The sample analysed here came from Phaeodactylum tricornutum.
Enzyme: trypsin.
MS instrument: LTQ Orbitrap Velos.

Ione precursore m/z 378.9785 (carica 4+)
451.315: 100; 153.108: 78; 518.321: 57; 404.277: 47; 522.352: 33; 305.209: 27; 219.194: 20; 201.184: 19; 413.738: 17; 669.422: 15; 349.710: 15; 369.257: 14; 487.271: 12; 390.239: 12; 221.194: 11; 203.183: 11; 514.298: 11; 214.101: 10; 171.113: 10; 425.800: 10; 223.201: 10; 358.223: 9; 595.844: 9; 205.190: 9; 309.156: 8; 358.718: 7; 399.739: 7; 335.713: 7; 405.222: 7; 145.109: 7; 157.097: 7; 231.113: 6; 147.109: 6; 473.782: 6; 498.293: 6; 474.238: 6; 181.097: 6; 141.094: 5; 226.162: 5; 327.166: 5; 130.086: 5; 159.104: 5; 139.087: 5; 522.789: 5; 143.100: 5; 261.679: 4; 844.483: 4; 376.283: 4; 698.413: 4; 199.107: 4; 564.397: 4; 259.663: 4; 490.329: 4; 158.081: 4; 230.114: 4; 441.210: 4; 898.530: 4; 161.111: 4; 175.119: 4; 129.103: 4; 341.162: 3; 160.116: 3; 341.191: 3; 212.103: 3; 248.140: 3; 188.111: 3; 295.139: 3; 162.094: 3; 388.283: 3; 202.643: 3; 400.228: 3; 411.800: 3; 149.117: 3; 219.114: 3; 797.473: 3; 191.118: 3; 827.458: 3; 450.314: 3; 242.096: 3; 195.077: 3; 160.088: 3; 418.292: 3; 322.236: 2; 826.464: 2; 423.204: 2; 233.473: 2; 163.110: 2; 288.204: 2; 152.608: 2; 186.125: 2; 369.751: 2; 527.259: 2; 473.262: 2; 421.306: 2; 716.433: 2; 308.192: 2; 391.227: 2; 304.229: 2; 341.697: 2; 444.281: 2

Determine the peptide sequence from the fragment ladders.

Precursor: m/z 378.9785; charge: 4+; neutral mass: 1511.885 Da.

y series, read from the C-terminus, beginning at water plus a proton (19.018):
y1 451.315: +432.297 = K(+304.21)
y2 522.352: +71.037 = A
y3 669.422: +147.070 = F
y4 797.473: +128.051 = Q
y5 898.530: +101.057 = T
How far from the last y ion to MH+? 614.36 = unidentified residues

Take a proton (1.007) as the start and read the b series from the N-terminus:
b1 404.277: +403.270 = V with the terminal +304.21
b2 518.321: +114.044 = N
b4 716.433: +198.112 = a gap that may be P + T (this step gives no order)
b5 844.483: +128.050 = Q
From the last b ion to the whole peptide (MH+ - H2O): 650.40 = unidentified residues

Joining the ladders at b 518.321 and y 898.530: 97.05 = P

Match: (+304.21)-VNPTQFAK(+304.21), calculated mass 1511.892 Da.

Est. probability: 0.99
Assignments:
226.162,y1²⁺
261.679,y2²⁺
305.209,whole tag
309.156,internal-PTQ-H2O
327.166,internal-PTQ
376.283,a1
404.277,b1
441.210,internal-NPTQ
451.315,y1
490.329,a2
498.293,y6²⁺
518.321,b2
522.352,y2
669.422,y3
698.413,b4-H2O
716.433,b4
797.473,y4
826.464,b5-H2O
827.458,b5-NH3
844.483,b5
898.530,y5